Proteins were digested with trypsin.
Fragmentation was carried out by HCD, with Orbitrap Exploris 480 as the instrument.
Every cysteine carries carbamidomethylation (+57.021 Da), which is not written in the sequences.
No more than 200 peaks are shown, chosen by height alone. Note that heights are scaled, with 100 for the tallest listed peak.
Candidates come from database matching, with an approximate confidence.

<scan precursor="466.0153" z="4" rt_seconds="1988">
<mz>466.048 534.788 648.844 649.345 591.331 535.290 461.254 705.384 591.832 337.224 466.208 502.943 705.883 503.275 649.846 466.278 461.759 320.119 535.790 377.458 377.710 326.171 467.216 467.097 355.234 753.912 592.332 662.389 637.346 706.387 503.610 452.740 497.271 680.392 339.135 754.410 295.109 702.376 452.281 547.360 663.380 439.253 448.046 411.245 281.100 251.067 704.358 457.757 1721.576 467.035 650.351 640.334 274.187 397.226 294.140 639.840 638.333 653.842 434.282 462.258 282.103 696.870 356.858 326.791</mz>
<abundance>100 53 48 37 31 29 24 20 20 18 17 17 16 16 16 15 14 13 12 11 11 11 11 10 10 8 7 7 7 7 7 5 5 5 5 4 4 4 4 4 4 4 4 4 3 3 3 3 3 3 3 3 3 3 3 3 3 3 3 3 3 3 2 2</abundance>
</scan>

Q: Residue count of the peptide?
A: A total of 15 residues.

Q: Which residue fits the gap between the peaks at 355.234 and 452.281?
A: For a gap of 97.047, the match is proline (P), with residue mass 97.053.

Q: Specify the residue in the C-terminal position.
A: R = arginine.

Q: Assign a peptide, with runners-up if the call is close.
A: QLLPLDLFQRPEHVR [99%]

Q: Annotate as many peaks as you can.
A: 274.187 y2, 411.245 y3, 637.346 y5, 397.226 y6++, 461.254 y7++, 534.788 y8++, 356.858 y8+++, 591.331 y9++, 648.844 y10++, 705.384 y11++, 753.912 y12++, 502.943 y12+++, 377.458 y12++++, 355.234 b3, 452.281 b4, 680.392 b6, 452.740 y7-NH3++, 639.840 y10-H2O++, 640.334 y10-NH3++, 696.870 y11-NH3++, 337.224 b3-H2O, 547.360 b5-H2O, 662.389 b6-H2O, 326.171 internal PLD, 439.253 internal LPLD, 377.710 y12++++ 13C, 461.759 y7++ 13C, 462.258 y7++ 13C2, 503.275 y12+++ 13C, 503.610 y12+++ 13C2, 535.290 y8++ 13C, 535.790 y8++ 13C2, 591.832 y9++ 13C, 592.332 y9++ 13C2, 649.345 y10++ 13C, 649.846 y10++ 13C2, 650.351 y10++ 13C3, 705.883 y11++ 13C, 706.387 y11++ 13C2, 754.410 y12++ 13C